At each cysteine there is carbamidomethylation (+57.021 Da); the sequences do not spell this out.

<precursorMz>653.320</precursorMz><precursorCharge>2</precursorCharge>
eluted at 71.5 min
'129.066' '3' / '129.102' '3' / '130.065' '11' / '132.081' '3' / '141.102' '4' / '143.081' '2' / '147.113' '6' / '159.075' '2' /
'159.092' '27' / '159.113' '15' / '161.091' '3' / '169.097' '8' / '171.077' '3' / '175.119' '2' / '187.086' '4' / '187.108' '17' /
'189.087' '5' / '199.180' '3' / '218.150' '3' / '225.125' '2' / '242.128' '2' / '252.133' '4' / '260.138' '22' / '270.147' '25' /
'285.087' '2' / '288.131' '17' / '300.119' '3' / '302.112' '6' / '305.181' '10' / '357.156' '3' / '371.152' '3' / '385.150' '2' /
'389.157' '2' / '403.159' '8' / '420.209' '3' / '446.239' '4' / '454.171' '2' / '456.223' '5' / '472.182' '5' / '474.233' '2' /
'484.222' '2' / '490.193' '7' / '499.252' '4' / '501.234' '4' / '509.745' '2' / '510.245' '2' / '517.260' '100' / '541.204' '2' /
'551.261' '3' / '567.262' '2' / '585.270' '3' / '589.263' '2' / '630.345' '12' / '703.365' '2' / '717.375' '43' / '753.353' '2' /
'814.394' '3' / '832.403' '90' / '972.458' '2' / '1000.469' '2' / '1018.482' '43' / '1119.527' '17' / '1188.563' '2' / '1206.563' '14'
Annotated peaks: 147.113 [y1] | 218.150 [y2] | 305.181 [y3] | 420.209 [y4] | 517.260 [y5] | 630.345 [y6] | 717.375 [y7] | 832.403 [y8] | 1018.482 [y9] | 509.745 [y9^2] | 1119.527 [y10] | 1206.563 [y11] | 187.108 [b2] | 474.233 [b4] | 589.263 [b5] | 129.102 [y1-H2O] | 499.252 [y5-H2O] | 814.394 [y8-H2O] | 1000.469 [y9-H2O] | 501.234 [y9-NH3^2] | 551.261 [y10-H2O^2] | 169.097 [b2-H2O] | 270.147 [b3-H2O] | 456.223 [b4-H2O] | 159.113 [a2] | 446.239 [a4] | 159.075 [internal-SA] | 161.091 [internal-ST-CO] | 171.077 [internal-ST-H2O] | 189.087 [internal-ST] | 260.138 [internal-TW-CO] | 288.131 [internal-TW] | 300.119 [internal-PDS] | 302.112 [internal-WD] | 371.152 [internal-PDSA] | 385.150 [internal-TWD-H2O] | 403.159 [internal-TWD] | 490.193 [internal-STWD] | 159.092 [imm(W)] | 510.245 [y9^2 M+1]
Sequence: VSTWDSIPDSAK (prob. 99%)
Share of listed intensity explained: 89% | Cleavages seen: 11 of 11 | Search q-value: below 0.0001

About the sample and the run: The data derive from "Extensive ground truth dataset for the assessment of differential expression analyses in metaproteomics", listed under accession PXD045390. The proteins had been digested by trypsin. Instrument = Orbitrap Exploris 480; fragmentation = HCD.